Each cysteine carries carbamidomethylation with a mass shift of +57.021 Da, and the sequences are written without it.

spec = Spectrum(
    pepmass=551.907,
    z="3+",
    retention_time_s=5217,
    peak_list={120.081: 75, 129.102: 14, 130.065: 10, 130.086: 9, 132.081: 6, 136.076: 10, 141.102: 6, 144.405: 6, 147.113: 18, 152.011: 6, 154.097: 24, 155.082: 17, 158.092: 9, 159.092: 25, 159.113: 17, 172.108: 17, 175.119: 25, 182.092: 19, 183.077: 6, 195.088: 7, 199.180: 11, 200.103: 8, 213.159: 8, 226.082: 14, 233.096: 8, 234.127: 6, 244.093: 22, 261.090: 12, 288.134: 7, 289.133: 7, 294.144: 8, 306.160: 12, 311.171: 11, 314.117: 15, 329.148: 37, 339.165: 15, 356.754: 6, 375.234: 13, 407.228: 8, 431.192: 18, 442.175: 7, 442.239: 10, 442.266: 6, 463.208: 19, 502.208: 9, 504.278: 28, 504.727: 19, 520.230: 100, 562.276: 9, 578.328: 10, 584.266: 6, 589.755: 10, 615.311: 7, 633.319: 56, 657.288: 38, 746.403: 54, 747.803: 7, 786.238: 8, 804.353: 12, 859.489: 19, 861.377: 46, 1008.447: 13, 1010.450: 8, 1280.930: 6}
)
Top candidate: QAMEWFGFHGGACR [confident]
Formula: C73H100N22O19S2
Monoisotopic mass: 1652.6977 Da
Matched intensity: 50%
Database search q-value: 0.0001
Protein: 4-hydroxy-2-oxoglutarate aldolase, mitochondrial (HOGA1, A0A671WT36)
Observed mass: 1652.699 Da
Residues whose order the peaks leave open: Q1-A2, M3-W5, G11-C13
Fragment annotation:
- 175.12: y1+
- 463.21: y4+
- 520.23: y5+
- 657.29: y6+
- 329.15: y6++
- 804.35: y7+
- 861.38: y8+
- 431.19: y8++
- 1008.45: y9+
- 504.73: y9++
- 200.10: b2+
- 158.09: y1-NH3+
- 182.09: b2-H2O+
- 183.08: b2-NH3+
- 314.12: b3-NH3+
- 442.18: b4-H2O+
- 172.11: a2+
- 195.09: internal HG
- 233.10: internal ME-CO
- 261.09: internal ME
- 120.08: imm. F
- 159.09: imm. W

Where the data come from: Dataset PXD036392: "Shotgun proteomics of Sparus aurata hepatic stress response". Species: Sparus aurata. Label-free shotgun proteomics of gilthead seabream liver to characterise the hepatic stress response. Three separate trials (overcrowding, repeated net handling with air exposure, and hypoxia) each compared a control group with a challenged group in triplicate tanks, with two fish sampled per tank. Experimental condition: material: liver; trial: overcrowding; time: 54 days. Protease: trypsin. Measurements were performed with Q Exactive as the instrument.